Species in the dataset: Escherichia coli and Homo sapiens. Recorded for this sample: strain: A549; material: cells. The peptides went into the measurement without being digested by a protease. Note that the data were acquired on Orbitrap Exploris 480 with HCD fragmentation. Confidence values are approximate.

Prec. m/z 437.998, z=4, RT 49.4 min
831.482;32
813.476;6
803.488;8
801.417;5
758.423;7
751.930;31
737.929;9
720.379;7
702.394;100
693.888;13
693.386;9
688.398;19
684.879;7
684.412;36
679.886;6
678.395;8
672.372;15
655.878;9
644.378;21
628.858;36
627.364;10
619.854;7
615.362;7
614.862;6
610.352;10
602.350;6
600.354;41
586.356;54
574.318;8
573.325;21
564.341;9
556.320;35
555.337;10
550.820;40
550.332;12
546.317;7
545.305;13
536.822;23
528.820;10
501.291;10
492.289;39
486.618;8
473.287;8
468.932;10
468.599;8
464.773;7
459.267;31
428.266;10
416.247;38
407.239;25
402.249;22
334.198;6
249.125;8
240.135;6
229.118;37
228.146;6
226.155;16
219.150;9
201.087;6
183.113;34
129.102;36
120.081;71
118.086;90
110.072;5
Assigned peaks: 118.086 -> y1; 228.146 -> b2; 428.266 -> b4; 556.320 -> b5; 684.412 -> b6; 831.482 -> b7; 416.247 -> b7++; 464.773 -> b8++; 528.820 -> b9++; 564.341 -> b10++; 628.858 -> b11++; 702.394 -> b12++; 468.599 -> b12+++; 751.930 -> b13++; 229.118 -> y2-H2O; 334.198 -> b6-NH3++; 813.476 -> b7-H2O; 407.239 -> b7-H2O++; 555.337 -> b10-H2O++; 619.854 -> b11-H2O++; 693.386 -> b12-H2O++; 693.888 -> b12-NH3++; 803.488 -> a7; 201.087 -> int(AE); 226.155 -> int(PK); 672.372 -> int(PKAEFV); 120.081 -> imm(F); 468.932 -> b12+++ 13C
Call: ARLSQKFPKAEFVEV
Chance of being right: 0.99
Monoisotopic mass: 1747.9621 Da; Bond coverage: 12 of 14; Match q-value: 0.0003; Taxon: Bos taurus